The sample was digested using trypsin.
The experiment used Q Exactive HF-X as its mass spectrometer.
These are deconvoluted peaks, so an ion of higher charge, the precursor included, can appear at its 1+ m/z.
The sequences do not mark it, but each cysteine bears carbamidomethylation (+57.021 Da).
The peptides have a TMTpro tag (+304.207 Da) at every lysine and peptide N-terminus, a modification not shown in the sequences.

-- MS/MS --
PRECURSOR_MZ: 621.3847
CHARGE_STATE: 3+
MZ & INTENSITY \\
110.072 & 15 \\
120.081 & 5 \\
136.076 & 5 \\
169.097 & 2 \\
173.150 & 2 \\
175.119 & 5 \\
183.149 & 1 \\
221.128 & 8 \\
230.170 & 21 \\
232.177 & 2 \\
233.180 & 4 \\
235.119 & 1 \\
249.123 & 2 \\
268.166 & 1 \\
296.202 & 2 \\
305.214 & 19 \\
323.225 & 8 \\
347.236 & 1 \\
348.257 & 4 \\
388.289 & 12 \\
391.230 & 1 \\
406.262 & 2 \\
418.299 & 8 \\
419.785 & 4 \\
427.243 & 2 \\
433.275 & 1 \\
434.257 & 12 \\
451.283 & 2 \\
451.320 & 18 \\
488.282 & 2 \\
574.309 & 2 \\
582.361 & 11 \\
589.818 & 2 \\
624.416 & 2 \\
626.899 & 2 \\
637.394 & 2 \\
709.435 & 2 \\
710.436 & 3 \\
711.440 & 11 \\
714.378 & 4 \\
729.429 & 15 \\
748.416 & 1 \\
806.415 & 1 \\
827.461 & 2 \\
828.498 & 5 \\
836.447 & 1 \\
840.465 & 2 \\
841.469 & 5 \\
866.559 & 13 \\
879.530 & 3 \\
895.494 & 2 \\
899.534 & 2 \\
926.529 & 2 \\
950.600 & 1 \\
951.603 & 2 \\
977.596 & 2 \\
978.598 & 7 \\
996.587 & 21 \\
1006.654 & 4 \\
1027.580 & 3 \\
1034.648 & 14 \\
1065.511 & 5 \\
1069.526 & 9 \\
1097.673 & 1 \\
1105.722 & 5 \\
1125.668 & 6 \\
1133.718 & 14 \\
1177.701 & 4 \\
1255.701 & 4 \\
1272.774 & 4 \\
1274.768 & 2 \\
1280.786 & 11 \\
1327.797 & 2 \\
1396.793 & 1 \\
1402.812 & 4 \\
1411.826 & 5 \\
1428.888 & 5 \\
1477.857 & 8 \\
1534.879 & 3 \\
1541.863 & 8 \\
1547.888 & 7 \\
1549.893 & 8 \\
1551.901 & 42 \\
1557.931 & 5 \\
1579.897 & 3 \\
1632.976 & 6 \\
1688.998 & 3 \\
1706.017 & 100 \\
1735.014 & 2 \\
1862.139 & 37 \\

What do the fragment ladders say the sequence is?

With a charge of 3+, the precursor at m/z 621.3847 amounts to 1861.132 Da as a neutral molecule.

For the y series, read from the C-terminus and start from water plus a proton (19.018):
y1 451.320: +432.302 = K(+304.21)
y2 582.361: +131.041 = M
y3 729.429: +147.068 = F
y4 828.498: +99.069 = V
y5 899.534: +71.036 = A
y6 996.587: +97.053 = P
y7 1428.888: +432.301 = K(+304.21)
The gap from the last y ion to the whole peptide (MH+) is 433.25, which corresponds to E with the terminal +304.21

b ladder from the N-terminus, baseline proton = 1.007:
b1 434.257: +433.250 = E with the terminal +304.21
b2 866.559: +432.302 = K(+304.21)
b4 1034.648: +168.089 = a gap, perhaps A + P
b5 1133.718: +99.070 = V
b6 1280.786: +147.068 = F
b7 1411.826: +131.040 = M
Going from the last b ion to the whole peptide (MH+ minus water): 432.30 = K(+304.21)

The sequence assigned to this spectrum is EKPAVFMK, and its computed mass is 1861.132 Da.

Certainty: 0.99
Peaks accounted for:
451.320,y(1)
582.361,y(2)
729.429,y(3)
828.498,y(4)
899.534,y(5)
996.587,y(6)
1428.888,y(7)
434.257,b(1)
866.559,b(2)
1034.648,b(4)
1133.718,b(5)
1280.786,b(6)
1411.826,b(7)
406.262,a(1)
1006.654,a(4)
1105.722,a(5)
1862.139,prec
268.166,int. PAV
120.081,imm(F)
305.214,intact tag